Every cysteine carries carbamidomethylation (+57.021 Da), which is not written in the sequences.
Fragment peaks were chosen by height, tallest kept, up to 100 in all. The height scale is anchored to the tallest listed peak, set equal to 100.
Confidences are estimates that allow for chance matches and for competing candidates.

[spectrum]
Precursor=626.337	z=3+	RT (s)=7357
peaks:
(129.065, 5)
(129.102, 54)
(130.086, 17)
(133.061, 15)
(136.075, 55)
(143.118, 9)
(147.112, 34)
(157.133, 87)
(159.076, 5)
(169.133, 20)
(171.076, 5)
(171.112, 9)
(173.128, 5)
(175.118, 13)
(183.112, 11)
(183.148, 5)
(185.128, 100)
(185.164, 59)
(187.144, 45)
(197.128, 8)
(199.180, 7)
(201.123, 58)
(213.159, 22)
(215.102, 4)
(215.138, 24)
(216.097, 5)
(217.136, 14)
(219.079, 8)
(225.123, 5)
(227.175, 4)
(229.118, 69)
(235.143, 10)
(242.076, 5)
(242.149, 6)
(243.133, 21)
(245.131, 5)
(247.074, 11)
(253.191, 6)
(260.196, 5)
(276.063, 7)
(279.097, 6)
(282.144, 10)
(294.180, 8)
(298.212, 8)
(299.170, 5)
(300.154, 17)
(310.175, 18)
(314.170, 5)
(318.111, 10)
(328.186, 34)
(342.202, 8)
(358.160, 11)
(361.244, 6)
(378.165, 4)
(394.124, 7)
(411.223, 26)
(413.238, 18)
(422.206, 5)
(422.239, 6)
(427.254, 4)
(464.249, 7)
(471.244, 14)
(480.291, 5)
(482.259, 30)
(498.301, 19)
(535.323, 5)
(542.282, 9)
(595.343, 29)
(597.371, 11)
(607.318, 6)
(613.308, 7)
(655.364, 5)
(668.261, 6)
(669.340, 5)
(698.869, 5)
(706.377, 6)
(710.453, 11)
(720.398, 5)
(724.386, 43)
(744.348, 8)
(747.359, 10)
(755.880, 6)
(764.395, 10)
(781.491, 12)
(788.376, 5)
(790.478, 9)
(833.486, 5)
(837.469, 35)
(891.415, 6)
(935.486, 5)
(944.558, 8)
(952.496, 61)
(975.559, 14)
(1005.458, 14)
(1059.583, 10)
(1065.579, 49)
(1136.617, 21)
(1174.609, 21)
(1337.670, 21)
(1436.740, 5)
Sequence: IVDIVYDDYALVHTIK [firm]
Elemental formula: C88H137N19O26; Calculated monoisotopic mass: 1875.9982 Da; Share of listed intensity explained: 28%; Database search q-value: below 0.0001; Protein match: Prostaglandin D2 synthase b, tandem duplicate 1 (ptgdsb.1, A0A671WD66); Location: 152-167; Residues the ladder does not order: I1-V2
Annotated peaks: y1 +K 147.112 | y2 +I 260.196 | y3 +T 361.244 | y4 +H 498.301 | y5 +V 597.371 | y6 +L 710.453 | y7 +A 781.491 | y8 +Y 944.558 | y9 +D 1059.583 | y10 +D 1174.609 | y11 +Y 1337.670 | y11^2 669.340 | y12 +V 1436.740 | b2 +IV 213.159 | b3 +D 328.186 | y1-18 129.102 | y1-17 130.086 | y4-18 480.291 | b3-18 310.175 | a2 185.164 | int VYD 378.165 | int YDD 394.124 | int VDIV 427.254 | Y immonium 136.075
Further peaks fit a co-eluting peptide: LALDIEIATYK (2+, m/z 625.36): b2 185.128 | b3 298.212 | y3 411.223 | b4 413.238 | y4 482.259 | y5 595.343 | b6 655.364 | y6 724.386 | y7 837.469 | y8 952.496 | y9 1065.579 | y10 1136.617

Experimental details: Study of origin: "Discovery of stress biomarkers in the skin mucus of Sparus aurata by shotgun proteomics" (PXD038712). The sample is from Sparus aurata. Sample details: material: skin mucus; treatment: hypoxia. Proteins were cut into peptides with trypsin. Note that the instrument was Q Exactive.